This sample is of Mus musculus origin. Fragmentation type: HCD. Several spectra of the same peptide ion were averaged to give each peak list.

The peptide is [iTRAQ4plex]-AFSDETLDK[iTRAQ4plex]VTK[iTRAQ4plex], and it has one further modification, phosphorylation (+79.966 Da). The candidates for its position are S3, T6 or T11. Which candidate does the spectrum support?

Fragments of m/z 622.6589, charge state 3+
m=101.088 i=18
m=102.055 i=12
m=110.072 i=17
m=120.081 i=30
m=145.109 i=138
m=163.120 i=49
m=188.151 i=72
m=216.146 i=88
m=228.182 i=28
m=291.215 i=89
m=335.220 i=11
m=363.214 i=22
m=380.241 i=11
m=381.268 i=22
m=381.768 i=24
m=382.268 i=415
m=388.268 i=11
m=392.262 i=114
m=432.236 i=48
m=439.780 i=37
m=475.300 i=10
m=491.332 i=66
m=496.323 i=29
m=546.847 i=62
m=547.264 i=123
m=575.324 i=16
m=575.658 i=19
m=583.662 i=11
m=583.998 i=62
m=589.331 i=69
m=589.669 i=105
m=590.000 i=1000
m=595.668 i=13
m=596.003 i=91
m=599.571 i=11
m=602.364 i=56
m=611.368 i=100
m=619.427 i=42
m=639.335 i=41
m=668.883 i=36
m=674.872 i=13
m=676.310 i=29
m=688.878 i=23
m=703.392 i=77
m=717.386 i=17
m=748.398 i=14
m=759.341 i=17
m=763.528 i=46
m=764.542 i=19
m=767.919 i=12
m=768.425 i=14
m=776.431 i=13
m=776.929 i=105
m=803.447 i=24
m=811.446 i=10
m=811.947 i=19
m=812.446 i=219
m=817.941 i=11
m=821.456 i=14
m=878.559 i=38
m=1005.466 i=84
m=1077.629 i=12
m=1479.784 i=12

y7++ at 546.847, y8++ at 611.368 and y9++ at 668.883: consistent with S3, not with T6. Judged by y4++ at 382.268, y2 at 392.262 and y8++ at 611.368, the fit is to S3 and not to T11. The peptide is [iTRAQ4plex]-AFS[Phospho]DETLDK[iTRAQ4plex]VTK[iTRAQ4plex]; the site is S3.

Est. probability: 99%
Fragment ions: precursor-H3PO4+++ 590.000, y4++ 382.268, whole tag 145.109, b4-H3PO4 547.264, y2 392.262, y11-H3PO4++ 776.929, y8++ 611.368, y1 291.215, b1 216.146, b8-H3PO4 1005.466, y10-H3PO4++ 703.392, a1 188.151, y3 491.332, y7++ 546.847, y8-H2O++ 602.364, b3-H3PO4 432.236, y4 763.528, b9-H3PO4++ 639.335, y5 878.559, y5++ 439.780, y9++ 668.883, immonium F 120.081, b5-H3PO4 676.310, y6++ 496.323, b2 363.214, y4 isotope 764.542, immonium E 102.055, a2 335.220